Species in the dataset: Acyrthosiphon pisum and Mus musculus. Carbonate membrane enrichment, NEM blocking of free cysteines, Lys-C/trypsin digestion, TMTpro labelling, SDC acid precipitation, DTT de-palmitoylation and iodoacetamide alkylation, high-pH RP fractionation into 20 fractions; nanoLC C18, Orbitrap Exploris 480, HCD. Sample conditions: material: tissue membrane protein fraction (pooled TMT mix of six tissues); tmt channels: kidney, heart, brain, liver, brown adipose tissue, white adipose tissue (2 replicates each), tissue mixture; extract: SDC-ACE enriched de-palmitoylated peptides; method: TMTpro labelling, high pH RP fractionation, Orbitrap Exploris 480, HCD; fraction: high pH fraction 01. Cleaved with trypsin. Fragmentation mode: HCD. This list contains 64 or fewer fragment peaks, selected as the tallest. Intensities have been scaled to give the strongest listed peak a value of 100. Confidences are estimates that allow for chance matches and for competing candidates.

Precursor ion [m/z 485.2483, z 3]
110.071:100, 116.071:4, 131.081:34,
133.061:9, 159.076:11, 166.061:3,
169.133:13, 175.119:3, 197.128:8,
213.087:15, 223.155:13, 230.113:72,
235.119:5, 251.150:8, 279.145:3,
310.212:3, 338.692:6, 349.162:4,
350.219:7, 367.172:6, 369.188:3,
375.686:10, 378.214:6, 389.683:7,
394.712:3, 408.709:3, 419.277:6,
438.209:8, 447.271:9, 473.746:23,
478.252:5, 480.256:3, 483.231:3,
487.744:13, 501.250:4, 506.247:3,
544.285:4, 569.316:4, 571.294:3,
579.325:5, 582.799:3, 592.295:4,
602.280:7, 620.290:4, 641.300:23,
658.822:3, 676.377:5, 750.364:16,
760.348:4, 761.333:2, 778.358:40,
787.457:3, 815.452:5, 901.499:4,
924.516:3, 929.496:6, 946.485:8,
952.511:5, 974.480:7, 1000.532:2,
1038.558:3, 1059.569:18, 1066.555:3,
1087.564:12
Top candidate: SANPRDHPVIHPN
Certainty: confident
Mods: none
Monoisotopic mass: 1452.7222 Da
Bond coverage: 8 of 12
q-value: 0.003
Taxon: Mus musculus
Cleavage: one end was not made by the enzyme
Order not shown by the fragments: S1-A2, N3-D6
Interpreted peaks: 110.071 (Imm-H) | 131.081 (a2+) | 133.061 (y1+) | 159.076 (b2+) | 169.133 (int PV-CO) | 197.128 (int PV) | 213.087 (y2-NH3+) | 223.155 (int IH-CO) | 230.113 (y2+) | 235.119 (int HP) | 251.150 (int IH) | 310.212 (int PVI) | 338.692 (y6++) | 349.162 (y3-H2O+) | 350.219 (int VIH) | 367.172 (y3+) | 369.188 (int PRD) | 389.683 (b7++) | 438.209 (b8++) | 447.271 (int HPVI) | 480.256 (y4+) | 483.231 (int NPRD) | 487.744 (b9++) | 506.247 (int PRDH) | 544.285 (b10++) | 579.325 (y5+) | 582.799 (y10-NH3++) | 641.300 (b6+) | 676.377 (y6+) | 750.364 (a7+) | 760.348 (b7-H2O+) | 761.333 (b7-NH3+) | 778.358 (b7+) | 946.485 (a9+) | 974.480 (b9+) | 1059.569 (a10+) | 1066.555 (y9-H2O+) | 1087.564 (b10+)